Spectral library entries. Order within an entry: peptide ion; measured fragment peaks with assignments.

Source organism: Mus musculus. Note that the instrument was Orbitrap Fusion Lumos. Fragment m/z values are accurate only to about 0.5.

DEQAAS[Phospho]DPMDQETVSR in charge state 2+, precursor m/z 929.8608
129.08 171
130.09 98
136.11 498
139.08 86
147.17 96
152.02 317
167.08 119
175.11 304 y1
181.06 103
199.14 119
200.22 87
217.08 256 a2
227.06 136 b2-H2O
245.08 284 b2
258.19 103
262.15 245 y2
264.15 134
272.14 100
310.21 90
312.07 126
325.16 111
330.01 112
355.14 120 b3-H2O
361.21 113 y3
373.15 332 b3
393.24 94
428.25 131
438.22 165
444.16 186 b4
445.13 92
462.21 213 y4
523.20 101
531.74 144 y9^2+
535.26 99
542.02 93
543.98 88
545.06 108
558.21 96
601.26 106
702.31 110 y6-NH3
703.32 93
719.39 313 y6
720.37 260
721.22 103
730.98 208
831.38 110
832.45 114
834.46 180 y7
836.64 104
845.37 97
850.21 107
858.70 544
859.48 238
871.79 230
880.40 144
881.02 303 precursor-H3PO4^2+
889.62 152
1045.58 155
1062.51 999 y9
1063.61 375 y9 M+1
1246.66 130
1247.66 97
1317.56 126 y12-H3PO4
1318.60 143
Estimated confidence: near certain

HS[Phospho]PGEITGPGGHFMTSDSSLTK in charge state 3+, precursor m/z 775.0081
120.24 213 F immonium
129.13 356 y1-H2O
130.11 254
136.09 901
147.12 340 y1
152.10 999
153.14 153
155.13 167
175.07 204
179.11 197
180.10 135
191.16 301
195.13 135
197.12 293
201.14 150
203.14 178
207.09 243 b2-H3PO4
213.09 170
219.12 306
225.13 621 y4^2+
230.13 201 b4^2+ or y2-H2O
231.10 234 y2-NH3
248.15 306 y2
272.26 175
284.17 322
302.18 192 b6-H3PO4^2+
305.06 305 b2
306.05 160
312.16 206
319.18 147
330.12 229
348.09 231
369.22 188 y7^2+
372.17 166
376.24 266
428.09 142
482.31 217
489.33 169
505.25 249
507.63 152
517.19 141
532.13 142
541.38 230
555.41 344 b12-H3PO4^2+
564.38 142
590.49 140
603.27 206 b6-H3PO4
618.32 144
627.76 157 y11^2+
676.23 156
701.24 166 b6
704.49 147
719.35 185 y7-H2O
743.51 172 b14^2+
757.31 152
833.44 148
845.80 149 b17-H3PO4^2+
936.44 246
937.49 173
969.55 181 y9
972.56 159
1099.56 269 y10-NH3
1100.52 154 y10-NH3 M+1
1116.55 220 y10
Estimated confidence: very likely
Close rivals: HSPGEIT[Phospho]GPGGHFMTSDSSLTK [long shot]